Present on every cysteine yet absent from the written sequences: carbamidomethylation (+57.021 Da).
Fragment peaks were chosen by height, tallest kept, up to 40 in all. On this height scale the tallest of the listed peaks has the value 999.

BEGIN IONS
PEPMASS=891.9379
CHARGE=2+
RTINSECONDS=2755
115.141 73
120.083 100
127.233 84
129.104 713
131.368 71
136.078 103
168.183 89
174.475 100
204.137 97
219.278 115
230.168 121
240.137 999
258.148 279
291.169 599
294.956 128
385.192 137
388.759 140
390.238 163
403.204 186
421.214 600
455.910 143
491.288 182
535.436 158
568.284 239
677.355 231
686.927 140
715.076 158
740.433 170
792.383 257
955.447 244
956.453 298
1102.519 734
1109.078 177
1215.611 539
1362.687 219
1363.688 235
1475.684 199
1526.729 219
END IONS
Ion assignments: 204.137 = y2 +GK | 291.169 = y3 +S | 390.238 = y4 +V | 491.288 = y5 +T | 677.355 = y7 +GE | 792.383 = y8 +D | 955.447 = y9 +Y | 1102.519 = y10 +F | 1215.611 = y11 +L | 258.148 = b2 +EK | 421.214 = b3 +Y | 568.284 = b4 +F | 129.104 = y1-H2O | 240.137 = b2-H2O | 403.204 = b3-H2O | 1475.684 = b12-NH3 | 120.083 = imm(F) | 136.078 = imm(Y)
Suggested sequence: EKYFLFYDGETVSGK
Posterior probability: 0.99
Modifications: none | Elemental formula: C84H119N17O26 | Calculated mass: 1781.8512 Da | Intensity explained: 68% | Backbone bonds with an ion: 11 of 14 | Protein: Vacuolar protein sorting-associated protein 26B (VPS26B, Q4G0F5) | Protein positions: 35-49 | Organism: Homo sapiens | Order taken from the database: E1-K2, G9-E10, G14-K15

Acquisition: Species sampled: Homo sapiens. The digestion used trypsin. Acquired with HCD fragmentation.